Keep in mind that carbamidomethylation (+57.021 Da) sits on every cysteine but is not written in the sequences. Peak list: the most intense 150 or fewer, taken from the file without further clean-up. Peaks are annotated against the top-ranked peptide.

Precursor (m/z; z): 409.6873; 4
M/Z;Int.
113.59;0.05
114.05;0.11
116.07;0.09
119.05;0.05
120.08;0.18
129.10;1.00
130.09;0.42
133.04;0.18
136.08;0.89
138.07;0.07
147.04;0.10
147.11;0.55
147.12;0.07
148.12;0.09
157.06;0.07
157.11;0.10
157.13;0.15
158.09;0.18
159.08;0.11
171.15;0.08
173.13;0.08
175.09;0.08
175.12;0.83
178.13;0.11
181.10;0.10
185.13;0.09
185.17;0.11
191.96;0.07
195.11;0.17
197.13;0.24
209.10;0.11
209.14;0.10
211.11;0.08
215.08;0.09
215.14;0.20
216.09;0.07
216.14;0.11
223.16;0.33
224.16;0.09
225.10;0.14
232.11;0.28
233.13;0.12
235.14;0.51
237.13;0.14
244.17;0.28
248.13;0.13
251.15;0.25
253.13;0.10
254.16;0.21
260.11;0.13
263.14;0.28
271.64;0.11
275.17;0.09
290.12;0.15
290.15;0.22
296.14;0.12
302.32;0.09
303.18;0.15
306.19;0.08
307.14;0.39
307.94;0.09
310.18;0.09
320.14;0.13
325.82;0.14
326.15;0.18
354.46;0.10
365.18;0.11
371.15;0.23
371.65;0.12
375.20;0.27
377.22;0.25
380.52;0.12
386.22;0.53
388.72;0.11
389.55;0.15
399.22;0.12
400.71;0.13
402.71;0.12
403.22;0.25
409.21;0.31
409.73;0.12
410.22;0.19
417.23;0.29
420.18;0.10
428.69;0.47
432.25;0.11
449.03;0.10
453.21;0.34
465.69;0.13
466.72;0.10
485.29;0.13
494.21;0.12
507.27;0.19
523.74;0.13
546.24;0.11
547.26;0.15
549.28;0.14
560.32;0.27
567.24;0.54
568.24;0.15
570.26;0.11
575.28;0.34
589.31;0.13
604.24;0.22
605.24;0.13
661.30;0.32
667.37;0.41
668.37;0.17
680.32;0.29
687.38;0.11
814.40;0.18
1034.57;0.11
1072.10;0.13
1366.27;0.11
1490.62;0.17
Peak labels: imm Y 136.08, y_1-H2O 157.11, y_1-NH3 158.09, y_1 175.12, b_2-NH3 237.13, b_2 254.16, y_2 290.15, y_7+++ 325.82, b_3-H2O 399.22, b_3 417.23, y_3 453.21, b_7++ 466.72, b_8++ 523.74, b_5 661.30
Proposed sequence: RPYEDDRNHYDR (prob. 99%)
Mods: none
Share of listed intensity explained: 18%
Cleavages seen: 8 of 11
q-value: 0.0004
Residues the ladder does not order: R1-P2, E4-D5, D6-R7

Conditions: Cleavage enzyme: trypsin. Fragmentation | HCD.